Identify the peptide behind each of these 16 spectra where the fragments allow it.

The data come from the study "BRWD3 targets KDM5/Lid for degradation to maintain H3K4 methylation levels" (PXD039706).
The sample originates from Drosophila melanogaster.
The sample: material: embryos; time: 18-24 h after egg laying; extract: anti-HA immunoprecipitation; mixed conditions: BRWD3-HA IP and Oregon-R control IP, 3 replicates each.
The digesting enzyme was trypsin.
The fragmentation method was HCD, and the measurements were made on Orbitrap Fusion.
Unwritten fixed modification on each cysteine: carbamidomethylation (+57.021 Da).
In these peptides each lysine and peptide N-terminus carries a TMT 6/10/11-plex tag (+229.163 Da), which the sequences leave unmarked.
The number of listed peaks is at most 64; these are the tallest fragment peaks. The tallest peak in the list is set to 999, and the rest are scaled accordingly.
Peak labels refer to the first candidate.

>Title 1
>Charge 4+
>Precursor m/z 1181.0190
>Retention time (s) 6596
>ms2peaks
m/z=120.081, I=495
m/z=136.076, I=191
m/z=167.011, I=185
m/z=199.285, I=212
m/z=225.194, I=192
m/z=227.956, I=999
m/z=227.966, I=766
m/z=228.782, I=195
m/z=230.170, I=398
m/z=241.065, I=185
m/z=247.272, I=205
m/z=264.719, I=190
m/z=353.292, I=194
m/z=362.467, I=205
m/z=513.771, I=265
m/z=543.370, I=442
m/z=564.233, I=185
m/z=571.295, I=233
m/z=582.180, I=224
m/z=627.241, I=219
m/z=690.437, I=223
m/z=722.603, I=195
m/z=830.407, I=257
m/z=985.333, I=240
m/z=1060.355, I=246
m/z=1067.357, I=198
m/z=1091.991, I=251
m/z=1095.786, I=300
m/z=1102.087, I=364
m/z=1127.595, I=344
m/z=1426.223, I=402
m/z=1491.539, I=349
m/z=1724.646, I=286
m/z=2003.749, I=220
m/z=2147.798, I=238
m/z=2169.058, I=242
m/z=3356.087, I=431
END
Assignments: nothing assigned
Ranking: none found

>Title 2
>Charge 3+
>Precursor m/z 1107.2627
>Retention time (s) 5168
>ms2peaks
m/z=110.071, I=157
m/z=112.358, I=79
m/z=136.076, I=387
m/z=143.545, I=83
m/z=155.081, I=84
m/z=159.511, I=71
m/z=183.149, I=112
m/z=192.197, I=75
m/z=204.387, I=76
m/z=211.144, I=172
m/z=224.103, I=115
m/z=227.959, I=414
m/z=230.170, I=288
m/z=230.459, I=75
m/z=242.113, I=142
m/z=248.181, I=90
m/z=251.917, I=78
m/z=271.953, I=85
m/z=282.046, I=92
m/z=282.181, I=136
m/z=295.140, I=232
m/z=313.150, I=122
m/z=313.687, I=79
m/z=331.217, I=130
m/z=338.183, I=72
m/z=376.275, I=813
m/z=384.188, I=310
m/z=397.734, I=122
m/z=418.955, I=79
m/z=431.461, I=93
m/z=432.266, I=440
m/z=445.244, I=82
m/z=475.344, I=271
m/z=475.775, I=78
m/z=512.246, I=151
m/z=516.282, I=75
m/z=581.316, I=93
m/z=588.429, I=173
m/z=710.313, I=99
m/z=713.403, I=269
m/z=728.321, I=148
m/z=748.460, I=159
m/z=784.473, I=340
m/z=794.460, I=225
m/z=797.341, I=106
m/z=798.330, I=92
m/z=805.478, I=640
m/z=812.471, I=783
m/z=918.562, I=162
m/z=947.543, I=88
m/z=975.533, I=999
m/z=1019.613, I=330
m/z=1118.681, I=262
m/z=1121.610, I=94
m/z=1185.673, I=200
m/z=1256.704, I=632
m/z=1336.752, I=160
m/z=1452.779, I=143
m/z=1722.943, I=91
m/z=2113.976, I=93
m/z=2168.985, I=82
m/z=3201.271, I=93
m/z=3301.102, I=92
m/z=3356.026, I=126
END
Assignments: y1 376.275, y2 475.344, y3 588.429, y4 748.460, y5 805.478, y6 918.562, y7 1019.613, y8 1118.681, y10 1336.752, b1 331.217, b2 432.266, b5 713.403, b6 812.471, b7 975.533, b9 1185.673, b10 1256.704, b6-H2O 794.460, a6 784.473, a7 947.543, internal-PG 155.081, internal-PL-CO 183.149, internal-PL 211.144, internal-PGS-H2O 224.103, internal-PGS 242.113, internal-PLA 282.181, internal-APGS 313.150, internal-PGSAA 384.188, internal-YPLA 445.244, internal-PGSAAQ 512.246, imm. Y 136.076, intact tag 230.170
Ranking:
  TTPPSVYPLAPGSAAQTNSMVTLGCLVK with an M+1 precursor (90%)
Formula: C141[13C]8H246N34[15N]2O44S2
Cleavages seen: 16 of 27

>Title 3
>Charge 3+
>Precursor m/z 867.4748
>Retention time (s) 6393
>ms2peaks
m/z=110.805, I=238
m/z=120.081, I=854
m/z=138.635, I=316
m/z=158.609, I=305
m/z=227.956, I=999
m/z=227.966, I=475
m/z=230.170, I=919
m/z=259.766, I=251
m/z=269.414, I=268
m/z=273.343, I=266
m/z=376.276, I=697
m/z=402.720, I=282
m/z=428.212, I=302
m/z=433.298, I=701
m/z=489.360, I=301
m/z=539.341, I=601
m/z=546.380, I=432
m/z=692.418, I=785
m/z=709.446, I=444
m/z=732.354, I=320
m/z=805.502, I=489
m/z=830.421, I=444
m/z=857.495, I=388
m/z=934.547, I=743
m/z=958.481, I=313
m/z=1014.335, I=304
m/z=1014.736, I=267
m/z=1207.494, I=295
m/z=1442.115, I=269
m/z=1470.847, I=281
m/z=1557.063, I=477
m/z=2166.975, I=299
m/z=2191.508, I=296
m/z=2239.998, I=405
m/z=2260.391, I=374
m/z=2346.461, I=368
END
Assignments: y1 376.276, y2 539.341, y4 709.446, b4 692.418, b5 805.502, b6 934.547, intact tag 230.170
Ranking:
  YTVVLELDDVVETDAGLYK (90%)
Formula: C113[13C]8H192N22[15N]2O38
Mass error: -0.5 ppm
Cleavages seen: 6 of 18

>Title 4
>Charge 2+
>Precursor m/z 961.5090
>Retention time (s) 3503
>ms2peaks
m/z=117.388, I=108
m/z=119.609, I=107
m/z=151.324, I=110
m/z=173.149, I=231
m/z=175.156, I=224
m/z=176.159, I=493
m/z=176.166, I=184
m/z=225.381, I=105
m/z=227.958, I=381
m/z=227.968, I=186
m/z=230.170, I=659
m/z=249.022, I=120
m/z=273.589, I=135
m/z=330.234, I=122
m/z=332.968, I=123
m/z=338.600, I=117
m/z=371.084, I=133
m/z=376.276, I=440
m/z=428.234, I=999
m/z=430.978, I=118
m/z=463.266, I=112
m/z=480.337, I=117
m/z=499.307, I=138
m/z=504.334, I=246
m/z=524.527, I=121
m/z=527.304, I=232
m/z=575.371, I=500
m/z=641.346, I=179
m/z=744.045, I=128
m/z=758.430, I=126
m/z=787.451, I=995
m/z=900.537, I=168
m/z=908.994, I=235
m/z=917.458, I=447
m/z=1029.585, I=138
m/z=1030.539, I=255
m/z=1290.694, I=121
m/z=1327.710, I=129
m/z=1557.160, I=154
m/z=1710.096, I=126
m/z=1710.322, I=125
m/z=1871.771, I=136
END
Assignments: nothing assigned
Ranking: unidentified

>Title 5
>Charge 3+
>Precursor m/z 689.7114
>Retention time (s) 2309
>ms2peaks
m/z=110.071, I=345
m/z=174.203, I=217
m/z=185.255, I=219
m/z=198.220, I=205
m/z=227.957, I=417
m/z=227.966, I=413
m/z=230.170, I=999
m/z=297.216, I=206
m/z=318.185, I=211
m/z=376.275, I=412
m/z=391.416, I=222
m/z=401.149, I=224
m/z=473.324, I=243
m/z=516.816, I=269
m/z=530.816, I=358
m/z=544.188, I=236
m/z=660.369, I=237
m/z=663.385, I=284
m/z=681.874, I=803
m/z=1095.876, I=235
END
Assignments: nothing assigned
Ranking: unassigned

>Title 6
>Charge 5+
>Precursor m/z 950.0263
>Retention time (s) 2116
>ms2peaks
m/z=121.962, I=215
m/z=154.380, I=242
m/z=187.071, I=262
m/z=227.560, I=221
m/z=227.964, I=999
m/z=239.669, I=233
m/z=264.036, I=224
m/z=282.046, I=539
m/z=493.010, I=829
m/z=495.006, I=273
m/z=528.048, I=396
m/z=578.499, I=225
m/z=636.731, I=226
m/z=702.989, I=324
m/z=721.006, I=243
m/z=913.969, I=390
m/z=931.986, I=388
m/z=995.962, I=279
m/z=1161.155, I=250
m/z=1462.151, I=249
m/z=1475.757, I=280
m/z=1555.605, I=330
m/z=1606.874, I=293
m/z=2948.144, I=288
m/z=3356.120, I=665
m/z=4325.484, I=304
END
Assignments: nothing assigned
Ranking: unassigned

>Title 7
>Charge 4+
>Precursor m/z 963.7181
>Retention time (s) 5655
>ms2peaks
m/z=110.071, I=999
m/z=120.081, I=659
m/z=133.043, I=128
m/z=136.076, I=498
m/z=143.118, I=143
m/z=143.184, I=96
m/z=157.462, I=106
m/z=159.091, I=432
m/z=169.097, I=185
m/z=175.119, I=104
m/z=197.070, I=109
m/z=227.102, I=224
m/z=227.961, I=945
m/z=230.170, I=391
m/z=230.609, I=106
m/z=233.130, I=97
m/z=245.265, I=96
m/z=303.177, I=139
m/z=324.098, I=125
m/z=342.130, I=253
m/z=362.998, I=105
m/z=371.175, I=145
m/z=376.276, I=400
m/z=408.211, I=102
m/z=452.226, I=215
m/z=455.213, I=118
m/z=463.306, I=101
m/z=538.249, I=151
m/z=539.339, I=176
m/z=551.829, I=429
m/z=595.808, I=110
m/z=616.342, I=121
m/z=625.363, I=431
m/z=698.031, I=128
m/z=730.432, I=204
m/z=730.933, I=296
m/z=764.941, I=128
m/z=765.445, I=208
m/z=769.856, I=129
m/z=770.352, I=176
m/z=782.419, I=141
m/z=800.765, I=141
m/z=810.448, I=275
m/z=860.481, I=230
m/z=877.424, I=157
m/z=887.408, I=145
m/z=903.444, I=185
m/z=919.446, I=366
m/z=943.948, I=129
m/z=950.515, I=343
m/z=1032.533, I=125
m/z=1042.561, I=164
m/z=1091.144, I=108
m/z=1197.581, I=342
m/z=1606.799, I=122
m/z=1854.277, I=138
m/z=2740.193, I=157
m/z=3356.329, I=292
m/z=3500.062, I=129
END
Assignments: nothing assigned
Ranking: no peptide assigned

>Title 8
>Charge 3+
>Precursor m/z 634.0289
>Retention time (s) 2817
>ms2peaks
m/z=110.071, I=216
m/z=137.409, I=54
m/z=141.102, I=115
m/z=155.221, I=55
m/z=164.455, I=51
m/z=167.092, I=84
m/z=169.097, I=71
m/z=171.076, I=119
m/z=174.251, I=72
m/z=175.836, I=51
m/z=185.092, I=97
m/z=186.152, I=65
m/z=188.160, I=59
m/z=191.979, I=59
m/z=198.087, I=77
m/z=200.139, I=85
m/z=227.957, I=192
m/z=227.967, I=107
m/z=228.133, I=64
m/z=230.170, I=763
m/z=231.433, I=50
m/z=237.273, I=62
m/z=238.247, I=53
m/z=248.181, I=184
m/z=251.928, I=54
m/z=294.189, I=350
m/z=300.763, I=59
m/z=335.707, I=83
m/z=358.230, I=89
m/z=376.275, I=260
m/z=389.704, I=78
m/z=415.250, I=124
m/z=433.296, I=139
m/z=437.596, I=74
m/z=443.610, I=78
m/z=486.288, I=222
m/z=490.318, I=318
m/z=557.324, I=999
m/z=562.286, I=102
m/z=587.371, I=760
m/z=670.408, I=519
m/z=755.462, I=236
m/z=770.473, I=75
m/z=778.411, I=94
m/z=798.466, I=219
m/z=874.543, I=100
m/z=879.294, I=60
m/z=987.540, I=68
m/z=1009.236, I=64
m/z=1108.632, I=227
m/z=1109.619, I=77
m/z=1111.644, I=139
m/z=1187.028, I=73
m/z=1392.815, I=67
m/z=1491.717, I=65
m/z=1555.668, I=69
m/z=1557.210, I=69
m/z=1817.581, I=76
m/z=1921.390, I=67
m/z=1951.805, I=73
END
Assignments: y1 376.275, y2 433.296, y3 490.318, y4 587.371, y4 2+ 294.189, y6 755.462, b2 415.250, b3 486.288, b4 557.324, b5 670.408, b6 798.466, a6 770.473, internal-PA-CO 141.102, internal-PA 169.097, internal-SP 185.092, intact tag 230.170
Ranking:
  ANAALQSTASPAPGGK with an M+1 precursor (90%)
Formula: C76[13C]8H141N21[15N]2O26
Cleavages seen: 10 of 15

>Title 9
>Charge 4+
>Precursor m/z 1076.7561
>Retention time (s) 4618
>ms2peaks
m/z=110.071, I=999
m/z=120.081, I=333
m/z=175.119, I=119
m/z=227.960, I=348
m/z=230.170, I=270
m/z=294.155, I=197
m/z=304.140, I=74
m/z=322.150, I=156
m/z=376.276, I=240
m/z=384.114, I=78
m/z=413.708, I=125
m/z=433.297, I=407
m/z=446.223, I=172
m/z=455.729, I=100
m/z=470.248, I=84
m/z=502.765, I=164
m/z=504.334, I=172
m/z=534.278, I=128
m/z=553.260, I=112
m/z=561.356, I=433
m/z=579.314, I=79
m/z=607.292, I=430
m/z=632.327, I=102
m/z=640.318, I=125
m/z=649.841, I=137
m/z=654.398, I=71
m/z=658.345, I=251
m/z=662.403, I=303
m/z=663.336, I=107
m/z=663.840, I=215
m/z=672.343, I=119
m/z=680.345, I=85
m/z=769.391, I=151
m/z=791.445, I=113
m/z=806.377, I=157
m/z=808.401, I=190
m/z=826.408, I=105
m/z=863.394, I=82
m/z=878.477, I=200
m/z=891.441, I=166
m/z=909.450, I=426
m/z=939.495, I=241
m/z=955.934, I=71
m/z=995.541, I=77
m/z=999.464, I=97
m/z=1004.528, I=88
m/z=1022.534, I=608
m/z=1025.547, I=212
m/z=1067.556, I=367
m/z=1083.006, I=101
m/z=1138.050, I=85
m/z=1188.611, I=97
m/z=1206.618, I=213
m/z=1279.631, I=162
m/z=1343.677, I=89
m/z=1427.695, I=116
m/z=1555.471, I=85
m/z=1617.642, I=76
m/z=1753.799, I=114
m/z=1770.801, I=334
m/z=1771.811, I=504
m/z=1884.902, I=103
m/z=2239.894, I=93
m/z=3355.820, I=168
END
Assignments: nothing assigned
Ranking: no confident match

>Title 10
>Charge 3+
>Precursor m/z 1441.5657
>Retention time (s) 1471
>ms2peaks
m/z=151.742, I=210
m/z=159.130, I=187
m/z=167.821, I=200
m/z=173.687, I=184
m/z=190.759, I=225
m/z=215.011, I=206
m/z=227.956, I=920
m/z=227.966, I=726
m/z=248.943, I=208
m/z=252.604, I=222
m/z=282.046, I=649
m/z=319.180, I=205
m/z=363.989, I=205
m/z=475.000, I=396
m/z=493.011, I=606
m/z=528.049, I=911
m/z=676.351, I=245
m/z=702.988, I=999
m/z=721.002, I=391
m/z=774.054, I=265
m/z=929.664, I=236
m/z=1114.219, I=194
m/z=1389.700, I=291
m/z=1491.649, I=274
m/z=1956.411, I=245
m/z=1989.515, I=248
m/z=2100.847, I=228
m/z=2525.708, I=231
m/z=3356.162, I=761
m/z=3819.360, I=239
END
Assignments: nothing assigned
Ranking: no reliable match

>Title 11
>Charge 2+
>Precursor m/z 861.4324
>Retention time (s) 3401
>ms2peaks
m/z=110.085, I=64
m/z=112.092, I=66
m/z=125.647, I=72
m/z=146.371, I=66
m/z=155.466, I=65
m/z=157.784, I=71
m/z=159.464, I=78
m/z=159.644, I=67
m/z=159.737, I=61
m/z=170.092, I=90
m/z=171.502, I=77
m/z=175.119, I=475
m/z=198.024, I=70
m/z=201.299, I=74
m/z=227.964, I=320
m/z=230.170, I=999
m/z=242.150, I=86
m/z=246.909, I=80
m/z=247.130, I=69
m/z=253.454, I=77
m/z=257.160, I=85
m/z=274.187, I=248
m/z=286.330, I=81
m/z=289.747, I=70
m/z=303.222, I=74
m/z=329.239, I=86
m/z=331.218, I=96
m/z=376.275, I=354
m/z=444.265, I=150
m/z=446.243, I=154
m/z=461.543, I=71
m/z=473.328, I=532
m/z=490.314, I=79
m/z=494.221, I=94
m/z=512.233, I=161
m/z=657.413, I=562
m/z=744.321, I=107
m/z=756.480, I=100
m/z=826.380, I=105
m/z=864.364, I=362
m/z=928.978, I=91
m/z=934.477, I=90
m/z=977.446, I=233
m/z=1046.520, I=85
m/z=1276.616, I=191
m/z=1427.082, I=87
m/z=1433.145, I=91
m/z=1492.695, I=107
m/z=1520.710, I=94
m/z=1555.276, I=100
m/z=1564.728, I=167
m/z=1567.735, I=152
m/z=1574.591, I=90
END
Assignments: y1 175.119, y2 274.187, y10 1276.616, b1 331.218, b2 446.243, b5 864.364, b6 977.446, y2-NH3 257.160, a1 303.222, intact tag 230.170
Ranking:
  TDECEILQTEVR (85%)
Formula: C68[13C]4H121N18[15N]O27S
Mass error: -0.1 ppm
Cleavages seen: 6 of 11
Protein match: Restin homolog (CLIP-190, Q9VJE5)
Location: 614-625
Taxon: Drosophila melanogaster

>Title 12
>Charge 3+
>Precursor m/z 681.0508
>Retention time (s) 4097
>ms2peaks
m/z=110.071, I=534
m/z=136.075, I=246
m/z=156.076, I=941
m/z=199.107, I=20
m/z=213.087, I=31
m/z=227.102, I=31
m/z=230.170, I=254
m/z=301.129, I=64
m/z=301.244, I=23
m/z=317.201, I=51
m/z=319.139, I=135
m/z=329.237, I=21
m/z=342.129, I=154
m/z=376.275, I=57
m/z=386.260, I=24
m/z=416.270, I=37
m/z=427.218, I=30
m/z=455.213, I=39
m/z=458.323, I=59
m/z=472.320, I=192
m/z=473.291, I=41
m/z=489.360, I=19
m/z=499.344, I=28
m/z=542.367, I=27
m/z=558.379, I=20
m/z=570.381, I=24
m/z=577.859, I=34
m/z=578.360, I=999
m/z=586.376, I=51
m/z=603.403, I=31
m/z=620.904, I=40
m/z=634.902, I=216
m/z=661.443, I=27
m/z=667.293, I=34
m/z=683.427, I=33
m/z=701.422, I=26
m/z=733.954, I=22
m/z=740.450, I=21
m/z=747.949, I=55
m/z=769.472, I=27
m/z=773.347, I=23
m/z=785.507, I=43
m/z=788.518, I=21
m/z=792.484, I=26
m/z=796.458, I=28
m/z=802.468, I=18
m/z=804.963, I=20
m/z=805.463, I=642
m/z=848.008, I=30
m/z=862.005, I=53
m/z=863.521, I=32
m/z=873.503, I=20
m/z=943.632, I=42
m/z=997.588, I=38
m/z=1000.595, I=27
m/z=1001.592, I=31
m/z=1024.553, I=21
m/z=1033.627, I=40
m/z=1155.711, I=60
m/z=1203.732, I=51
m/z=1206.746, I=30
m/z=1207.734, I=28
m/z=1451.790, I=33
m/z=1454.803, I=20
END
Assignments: y1 376.275, y8 2+ 683.427, y9 2+ 747.949, y10 2+ 805.463, y10-H2O 2+ 796.458, a1 317.201, intact tag 230.170
Ranking:
  DSDESSFTPLKK (25%)

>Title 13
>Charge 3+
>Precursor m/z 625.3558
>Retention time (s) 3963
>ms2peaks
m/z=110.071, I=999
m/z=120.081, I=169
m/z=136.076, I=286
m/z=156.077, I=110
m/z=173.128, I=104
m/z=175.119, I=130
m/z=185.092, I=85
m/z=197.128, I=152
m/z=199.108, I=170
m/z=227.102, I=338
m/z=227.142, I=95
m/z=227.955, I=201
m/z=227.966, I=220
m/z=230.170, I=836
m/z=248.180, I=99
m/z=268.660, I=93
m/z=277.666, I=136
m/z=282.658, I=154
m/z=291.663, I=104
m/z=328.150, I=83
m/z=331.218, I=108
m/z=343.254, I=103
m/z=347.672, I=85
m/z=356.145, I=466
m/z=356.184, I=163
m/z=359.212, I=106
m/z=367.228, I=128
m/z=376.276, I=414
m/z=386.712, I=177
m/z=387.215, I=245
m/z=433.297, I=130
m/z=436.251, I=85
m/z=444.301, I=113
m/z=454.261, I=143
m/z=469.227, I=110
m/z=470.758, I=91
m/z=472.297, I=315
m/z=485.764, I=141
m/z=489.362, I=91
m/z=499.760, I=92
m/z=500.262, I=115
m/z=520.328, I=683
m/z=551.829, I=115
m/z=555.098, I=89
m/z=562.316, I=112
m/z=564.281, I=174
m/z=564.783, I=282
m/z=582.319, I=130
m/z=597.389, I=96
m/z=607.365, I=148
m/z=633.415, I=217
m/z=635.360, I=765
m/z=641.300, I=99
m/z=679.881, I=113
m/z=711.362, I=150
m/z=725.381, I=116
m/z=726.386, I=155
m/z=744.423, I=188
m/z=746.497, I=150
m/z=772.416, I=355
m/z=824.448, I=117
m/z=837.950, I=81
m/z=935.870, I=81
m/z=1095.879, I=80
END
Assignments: y1 175.119, y2 331.218, y3 444.301, b1 343.254, b2 472.297, b3 635.360, a3 607.365, imm. Y 136.076, intact tag 230.170
Ranking:
  LEYWPVIDNALRR (60%)

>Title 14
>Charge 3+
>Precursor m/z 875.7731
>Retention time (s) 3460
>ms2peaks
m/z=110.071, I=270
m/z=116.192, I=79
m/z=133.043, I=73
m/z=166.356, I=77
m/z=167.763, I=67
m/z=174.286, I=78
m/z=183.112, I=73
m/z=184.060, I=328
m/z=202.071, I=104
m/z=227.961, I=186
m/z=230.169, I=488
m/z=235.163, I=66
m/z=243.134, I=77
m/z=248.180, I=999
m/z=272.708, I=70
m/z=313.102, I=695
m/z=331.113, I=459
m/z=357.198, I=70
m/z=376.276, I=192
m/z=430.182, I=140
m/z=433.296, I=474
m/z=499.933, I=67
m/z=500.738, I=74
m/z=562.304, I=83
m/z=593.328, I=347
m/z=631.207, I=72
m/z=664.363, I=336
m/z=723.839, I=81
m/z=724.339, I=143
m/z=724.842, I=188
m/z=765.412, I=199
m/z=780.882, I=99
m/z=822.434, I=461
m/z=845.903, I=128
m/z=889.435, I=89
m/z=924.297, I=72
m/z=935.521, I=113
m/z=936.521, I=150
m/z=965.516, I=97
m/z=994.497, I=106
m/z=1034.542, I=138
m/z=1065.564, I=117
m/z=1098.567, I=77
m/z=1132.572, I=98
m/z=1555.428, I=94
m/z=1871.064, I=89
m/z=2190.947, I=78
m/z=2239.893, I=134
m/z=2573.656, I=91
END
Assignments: nothing assigned
Ranking: no confident match

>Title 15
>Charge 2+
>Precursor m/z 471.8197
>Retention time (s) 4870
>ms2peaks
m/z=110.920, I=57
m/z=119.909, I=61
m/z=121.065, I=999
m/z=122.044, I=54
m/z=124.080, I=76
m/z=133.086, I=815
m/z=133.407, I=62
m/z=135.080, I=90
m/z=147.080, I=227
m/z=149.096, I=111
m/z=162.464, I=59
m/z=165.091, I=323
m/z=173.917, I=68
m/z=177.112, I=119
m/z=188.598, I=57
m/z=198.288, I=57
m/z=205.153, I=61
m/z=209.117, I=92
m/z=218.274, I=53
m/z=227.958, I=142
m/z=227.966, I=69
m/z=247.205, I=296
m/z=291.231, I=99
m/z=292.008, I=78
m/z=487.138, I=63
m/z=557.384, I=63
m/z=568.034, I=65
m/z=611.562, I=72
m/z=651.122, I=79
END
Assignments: nothing assigned
Ranking: not identified

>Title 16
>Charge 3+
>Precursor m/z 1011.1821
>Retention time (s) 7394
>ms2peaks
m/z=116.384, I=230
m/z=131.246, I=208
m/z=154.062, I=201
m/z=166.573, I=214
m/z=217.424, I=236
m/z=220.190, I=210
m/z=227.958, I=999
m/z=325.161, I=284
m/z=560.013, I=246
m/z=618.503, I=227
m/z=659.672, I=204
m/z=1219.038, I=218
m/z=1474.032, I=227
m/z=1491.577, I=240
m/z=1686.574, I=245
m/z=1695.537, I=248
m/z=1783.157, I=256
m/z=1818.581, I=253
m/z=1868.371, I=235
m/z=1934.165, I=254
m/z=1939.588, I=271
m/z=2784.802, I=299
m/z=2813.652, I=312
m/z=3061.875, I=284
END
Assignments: nothing assigned
Ranking: not identified